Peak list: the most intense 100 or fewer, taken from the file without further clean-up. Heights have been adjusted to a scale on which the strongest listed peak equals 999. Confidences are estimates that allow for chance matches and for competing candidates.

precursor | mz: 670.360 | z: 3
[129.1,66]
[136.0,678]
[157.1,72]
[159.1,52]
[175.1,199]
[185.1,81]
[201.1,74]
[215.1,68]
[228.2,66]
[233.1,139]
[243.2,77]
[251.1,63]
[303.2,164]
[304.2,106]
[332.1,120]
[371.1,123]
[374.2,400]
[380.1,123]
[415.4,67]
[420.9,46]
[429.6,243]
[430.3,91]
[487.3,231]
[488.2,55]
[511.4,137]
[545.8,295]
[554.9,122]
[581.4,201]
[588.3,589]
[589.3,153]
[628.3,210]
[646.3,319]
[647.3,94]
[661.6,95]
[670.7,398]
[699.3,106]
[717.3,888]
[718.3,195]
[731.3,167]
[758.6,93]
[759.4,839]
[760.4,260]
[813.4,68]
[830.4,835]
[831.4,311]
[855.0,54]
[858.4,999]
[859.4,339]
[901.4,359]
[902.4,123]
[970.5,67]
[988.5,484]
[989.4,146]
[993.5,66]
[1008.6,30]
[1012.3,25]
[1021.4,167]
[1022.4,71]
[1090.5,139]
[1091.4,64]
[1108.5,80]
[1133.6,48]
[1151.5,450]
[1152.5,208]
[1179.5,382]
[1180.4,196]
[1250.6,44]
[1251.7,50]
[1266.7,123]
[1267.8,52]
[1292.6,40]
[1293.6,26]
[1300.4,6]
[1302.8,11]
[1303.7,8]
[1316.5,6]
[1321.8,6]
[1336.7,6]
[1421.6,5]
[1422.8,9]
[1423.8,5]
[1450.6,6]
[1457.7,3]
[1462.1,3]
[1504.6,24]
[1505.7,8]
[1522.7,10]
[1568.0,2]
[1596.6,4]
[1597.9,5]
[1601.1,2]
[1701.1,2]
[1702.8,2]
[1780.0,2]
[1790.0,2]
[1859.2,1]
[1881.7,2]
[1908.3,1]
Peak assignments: nothing assigned
ID: no reliable match

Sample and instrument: Digestion of the proteins employed trypsin. Peptides were fragmented with HCD and the spectra were recorded on Orbitrap Fusion. The fragment scans are low resolution (about ±0.5 m/z).